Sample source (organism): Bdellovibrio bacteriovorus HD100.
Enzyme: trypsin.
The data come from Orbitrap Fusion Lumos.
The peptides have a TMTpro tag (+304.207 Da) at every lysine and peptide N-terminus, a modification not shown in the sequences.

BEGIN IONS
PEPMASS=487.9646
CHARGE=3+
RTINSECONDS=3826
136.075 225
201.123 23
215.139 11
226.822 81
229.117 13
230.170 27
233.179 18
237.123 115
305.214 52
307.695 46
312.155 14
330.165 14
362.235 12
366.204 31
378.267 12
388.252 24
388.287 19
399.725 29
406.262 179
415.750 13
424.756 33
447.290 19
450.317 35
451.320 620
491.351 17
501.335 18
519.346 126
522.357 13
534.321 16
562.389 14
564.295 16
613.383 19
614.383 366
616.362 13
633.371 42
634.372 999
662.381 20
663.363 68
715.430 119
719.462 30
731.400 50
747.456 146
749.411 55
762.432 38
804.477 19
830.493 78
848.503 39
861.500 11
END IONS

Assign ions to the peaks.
{"136.075": "imm Y", "201.123": "internal-ID-CO", "215.139": "internal-IT", "229.117": "internal-ID", "305.214": "whole tag", "307.695": "y2++", "312.155": "internal-DIT-H2O", "330.165": "internal-DIT", "378.267": "a1+", "406.262": "b1+", "451.320": "y1+", "491.351": "a2+", "501.335": "b2-H2O+", "519.346": "b2+", "614.383": "y2+", "616.362": "b3-H2O+", "634.372": "b3+", "715.430": "y3+", "719.462": "a4+", "747.456": "b4+", "830.493": "b5-H2O+", "848.503": "b5+"}

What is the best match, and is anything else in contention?
TIDITYK - 99%

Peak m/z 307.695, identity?
You are looking at y2++ at m/z 307.695, which corresponds to the last 2 residues (YK), charge 2+.

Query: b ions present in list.
b1, b2, b3, b4 and b5.

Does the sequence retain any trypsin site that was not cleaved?
None present.